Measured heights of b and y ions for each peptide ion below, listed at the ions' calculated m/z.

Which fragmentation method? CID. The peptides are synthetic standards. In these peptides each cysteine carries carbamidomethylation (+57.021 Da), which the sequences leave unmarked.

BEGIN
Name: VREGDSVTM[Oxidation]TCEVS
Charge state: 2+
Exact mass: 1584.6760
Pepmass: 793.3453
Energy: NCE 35
256.177;10(b2) 442.241;10(b4) 494.192;30(y4) 557.268;80(b5) 595.239;50(y5) 626.768;20(b11++) 644.300;30(b6) 691.290;610(b12++) 740.824;1000(b13++) 742.275;70(y6)
743.368;270(b7) 843.322;110(y7) 844.416;120(b8) 991.451;160(b9) 1029.423;30(y9) 1092.499;100(b10) 1252.530;60(b11) 1330.514;30(y12) 1381.572;50(b12)
END

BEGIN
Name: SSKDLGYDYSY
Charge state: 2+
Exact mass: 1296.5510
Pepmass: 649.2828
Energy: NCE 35
182.081;10(y1) 269.113;470(y2) 303.166;20(b3) 418.193;60(b4) 432.177;140(y3) 433.698;20(b8++) 515.230;60(b9++) 531.277;480(b5) 547.203;380(y4) 558.746;360(b10++)
562.251;30(y9++) 588.299;180(b6) 605.767;20(y10++) 710.267;150(y5) 751.362;1000(b7) 767.288;290(y6) 866.389;320(b8) 880.372;60(y7) 995.399;50(y8) 1029.452;560(b9)
1116.484;440(b10) 1123.494;70(y9)
END

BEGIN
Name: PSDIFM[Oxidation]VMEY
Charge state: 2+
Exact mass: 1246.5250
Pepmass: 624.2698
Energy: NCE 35
182.081;273(y1) 300.119;91(b3) 311.124;364(y2) 413.203;227(b4) 442.164;682(y3) 541.233;637(y4) 560.271;454(b5) 688.268;409(y5) 707.307;819(b6) 806.375;863(b7)
835.336;318(y6) 937.416;773(b8) 1066.458;1000(b9)
END

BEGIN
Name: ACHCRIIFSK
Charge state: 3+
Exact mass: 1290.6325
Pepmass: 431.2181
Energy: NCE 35
147.113;32(y1) 232.075;118(b2) 234.145;43(y2) 343.137;97(b5++) 369.134;65(b3) 381.213;97(y3) 382.245;86(y6++) 399.679;183(b6++) 456.221;172(b7++) 462.260;247(y7++)
494.297;65(y4) 529.165;21(b4) 529.755;172(b8++) 530.790;1000(y8++) 573.271;215(b9++) 607.381;43(y5) 610.805;204(y9++) 798.350;21(b6) 911.434;21(b7)
END

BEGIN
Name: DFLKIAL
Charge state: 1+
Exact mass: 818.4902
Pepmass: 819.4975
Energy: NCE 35
263.103;100(b2) 376.187;230(b3) 444.318;70(y4) 504.282;310(b4) 557.402;60(y5) 617.366;1000(b5) 688.403;760(b6) 704.471;70(y6)
END

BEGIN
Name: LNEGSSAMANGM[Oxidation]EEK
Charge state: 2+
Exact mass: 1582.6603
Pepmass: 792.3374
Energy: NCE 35
228.134;98(b2) 276.155;59(y2) 357.177;118(b3) 397.671;78(y7++) 405.198;59(y3) 414.198;157(b4) 463.191;59(y8++) 501.230;78(b5) 542.226;20(y10++) 552.233;20(y4)
585.742;59(y11++) 588.262;39(b6) 609.255;667(y5) 614.253;59(y12++) 659.299;235(b7) 678.774;686(y13++) 723.298;706(y6) 735.795;274(y14++) 861.377;137(b9) 925.375;1000(y8)
975.420;98(b10) 996.412;510(y9) 1032.442;39(b11) 1083.445;706(y10) 1170.477;274(y11) 1179.477;59(b12) 1227.498;333(y12) 1308.520;39(b13) 1356.541;177(y13) 1437.562;137(b14)
END

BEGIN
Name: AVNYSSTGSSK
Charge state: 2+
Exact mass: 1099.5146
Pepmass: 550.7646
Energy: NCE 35
171.113;100(b2) 234.145;50(y2) 285.156;190(b3) 321.177;50(y3) 378.198;90(y4) 448.219;240(b4) 465.712;570(y9++) 479.246;90(y5) 515.246;50(y10++) 535.251;130(b5)
566.278;260(y6) 622.283;20(b6) 653.310;730(y7) 723.331;30(b7) 780.352;40(b8) 816.373;410(y8) 867.384;60(b9) 930.416;1000(y9) 954.416;10(b10)
END

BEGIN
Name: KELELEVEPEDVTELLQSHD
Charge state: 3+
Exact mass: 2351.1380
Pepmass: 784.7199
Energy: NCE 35
243.601;20(y4++) 271.104;40(y2) 300.143;20(y5++) 356.685;10(y6++) 358.136;100(y3) 371.229;20(b3) 371.703;10(b6++) 421.237;10(b7++) 471.730;40(y8++) 485.758;30(b8++)
486.194;190(y4) 500.271;30(b4) 521.264;30(y9++) 534.285;80(b9++) 599.278;260(y5) 613.356;70(b5) 643.299;50(y11++) 656.319;100(b11++) 691.825;380(y12++) 705.854;190(b12++)
712.362;170(y6) 742.398;110(b6) 756.377;1000(b13++) 805.881;20(y14++) 820.899;170(b14++) 841.405;210(y7) 870.402;40(y15++) 877.441;400(b15++) 926.944;50(y16++) 933.983;620(b16++)
942.453;170(y8) 970.509;240(b8) 991.465;20(y17++) 998.012;370(b17++) 1041.521;170(y9) 1048.007;30(y18++) 1067.562;20(b9) 1110.057;30(b19++) 1112.529;60(y19++) 1156.548;20(y10)
1196.604;30(b10) 1311.631;10(b11) 1382.643;30(y12) 1410.700;10(b12)
END

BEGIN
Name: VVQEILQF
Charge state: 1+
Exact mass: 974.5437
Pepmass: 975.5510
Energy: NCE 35
327.203;20(b3) 456.245;150(b4) 520.313;30(y4) 569.329;620(b5) 649.356;20(y5) 682.413;940(b6) 777.414;60(y6) 810.472;1000(b7)
END

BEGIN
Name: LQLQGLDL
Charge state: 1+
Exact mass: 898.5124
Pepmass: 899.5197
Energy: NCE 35
355.234;70(b3) 417.234;30(y4) 483.293;180(b4) 540.314;130(b5) 545.293;260(y5) 653.398;710(b6) 658.377;650(y6) 768.425;1000(b7) 786.436;160(y7)
END

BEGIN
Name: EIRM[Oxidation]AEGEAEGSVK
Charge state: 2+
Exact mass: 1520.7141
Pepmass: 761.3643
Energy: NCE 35
390.235;105(y4) 590.314;158(y6) 640.301;53(y12++) 688.312;53(b13++) 696.843;1000(y13++) 746.350;105(b6) 776.378;158(y8) 932.414;105(b8) 1003.451;53(b9) 1132.494;158(b10)
1375.616;105(b13)
END

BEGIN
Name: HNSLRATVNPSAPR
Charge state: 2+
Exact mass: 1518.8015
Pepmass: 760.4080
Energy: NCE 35
252.109;146(b2) 272.172;146(y2) 339.141;36(b3) 343.209;73(y3) 370.706;55(y7++) 430.241;36(y4) 452.225;73(b4) 497.265;109(b9++) 527.294;491(y5) 534.799;36(y10++)
545.791;91(b10++) 589.307;146(b11++) 591.341;273(y11++) 608.326;273(b5) 624.826;218(b12++) 634.857;327(y12++) 641.337;291(y6) 673.352;36(b13++) 679.363;55(b6) 691.879;200(y13++)
740.405;218(y7) 780.411;73(b7) 841.453;327(y8) 879.480;200(b8) 912.490;1000(y9) 993.522;618(b9) 1177.607;73(b11) 1181.675;36(y11) 1248.644;618(b12) 1268.707;18(y12)
1345.697;109(b13)
END